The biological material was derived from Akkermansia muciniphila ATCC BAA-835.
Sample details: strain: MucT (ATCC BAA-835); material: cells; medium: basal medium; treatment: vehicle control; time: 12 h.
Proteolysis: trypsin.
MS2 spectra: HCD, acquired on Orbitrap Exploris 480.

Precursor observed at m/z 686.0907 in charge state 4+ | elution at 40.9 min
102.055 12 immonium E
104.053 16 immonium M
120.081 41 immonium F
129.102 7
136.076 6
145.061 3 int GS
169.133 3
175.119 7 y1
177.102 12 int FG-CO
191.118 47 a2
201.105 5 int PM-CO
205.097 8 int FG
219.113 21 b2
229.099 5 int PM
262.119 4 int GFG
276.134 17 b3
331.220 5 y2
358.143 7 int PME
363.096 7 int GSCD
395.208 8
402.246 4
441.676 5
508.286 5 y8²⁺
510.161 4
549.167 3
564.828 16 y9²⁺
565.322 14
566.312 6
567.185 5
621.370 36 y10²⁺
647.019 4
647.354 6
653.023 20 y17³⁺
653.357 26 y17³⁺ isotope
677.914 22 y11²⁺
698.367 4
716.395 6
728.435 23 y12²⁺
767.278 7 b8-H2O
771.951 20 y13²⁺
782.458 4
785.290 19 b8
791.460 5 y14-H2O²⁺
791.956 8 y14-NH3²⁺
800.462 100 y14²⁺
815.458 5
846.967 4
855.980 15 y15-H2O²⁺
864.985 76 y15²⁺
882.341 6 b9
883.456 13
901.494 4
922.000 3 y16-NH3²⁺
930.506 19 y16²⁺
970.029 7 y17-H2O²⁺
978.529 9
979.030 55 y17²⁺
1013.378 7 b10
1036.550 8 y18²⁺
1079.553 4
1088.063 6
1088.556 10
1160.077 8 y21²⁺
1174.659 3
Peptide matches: {"AFGFGSCDPMEGSTIIINAEKLERR": 0.99}
Modifications: none; Mass error: +0.9 ppm; Explained intensity: 83%; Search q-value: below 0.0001; Neutral mass: 2740.334 Da